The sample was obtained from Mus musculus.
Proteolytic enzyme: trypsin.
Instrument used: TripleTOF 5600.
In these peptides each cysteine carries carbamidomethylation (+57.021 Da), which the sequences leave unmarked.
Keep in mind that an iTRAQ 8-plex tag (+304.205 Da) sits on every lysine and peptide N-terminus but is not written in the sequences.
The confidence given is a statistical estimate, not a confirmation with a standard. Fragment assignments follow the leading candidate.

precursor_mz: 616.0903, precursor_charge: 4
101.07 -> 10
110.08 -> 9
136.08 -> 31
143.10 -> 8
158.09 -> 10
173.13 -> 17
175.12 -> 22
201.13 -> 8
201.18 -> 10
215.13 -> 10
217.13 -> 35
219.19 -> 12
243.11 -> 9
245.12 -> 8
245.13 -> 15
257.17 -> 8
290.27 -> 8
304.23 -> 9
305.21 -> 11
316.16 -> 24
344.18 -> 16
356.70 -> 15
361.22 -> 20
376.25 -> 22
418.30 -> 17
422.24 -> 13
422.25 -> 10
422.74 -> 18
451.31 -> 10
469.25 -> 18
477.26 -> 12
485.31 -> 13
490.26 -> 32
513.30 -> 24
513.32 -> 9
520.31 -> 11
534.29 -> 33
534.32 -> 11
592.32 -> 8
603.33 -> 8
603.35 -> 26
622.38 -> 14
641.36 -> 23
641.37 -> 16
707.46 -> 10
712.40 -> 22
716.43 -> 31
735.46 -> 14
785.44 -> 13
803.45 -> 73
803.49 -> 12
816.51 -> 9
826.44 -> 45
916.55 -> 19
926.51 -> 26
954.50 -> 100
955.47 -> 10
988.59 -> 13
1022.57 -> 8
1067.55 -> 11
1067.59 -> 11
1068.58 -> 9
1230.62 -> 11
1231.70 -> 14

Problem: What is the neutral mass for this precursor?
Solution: The value is 2460.332 Da, the product of (m/z − 1.00728) and 4.

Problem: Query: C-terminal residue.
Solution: R = arginine.

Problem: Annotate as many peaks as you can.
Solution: 175.12 [y(1) +R], 361.22 [y(3) +SV], 490.26 [y(4) +E], 603.35 [y(5) +I], 716.43 [y(6) +L], 803.45 [y(7) +S], 916.55 [y(8) +I], 1231.70 [y(11) +PFA], 376.25 [b(1) +A], 513.32 [b(2) +H], 641.37 [b(3) +Q], 712.40 [b(4) +A], 356.70 [b(4)++], 826.44 [b(5) +N], 954.50 [b(6) +Q], 1067.59 [b(7) +L], 534.29 [b(7)++], 158.09 [y(1)-NH3], 785.44 [y(7)-H2O], 469.25 [b(6)-NH3++], 485.31 [a(2)], 926.51 [a(6)], 243.11 [int NQ], 316.16 [int PFA], 136.08 [immonium Y], 305.21 [whole tag]

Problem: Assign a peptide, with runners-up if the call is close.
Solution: AHQANQLYPFAISLIESVR
Reliability: very high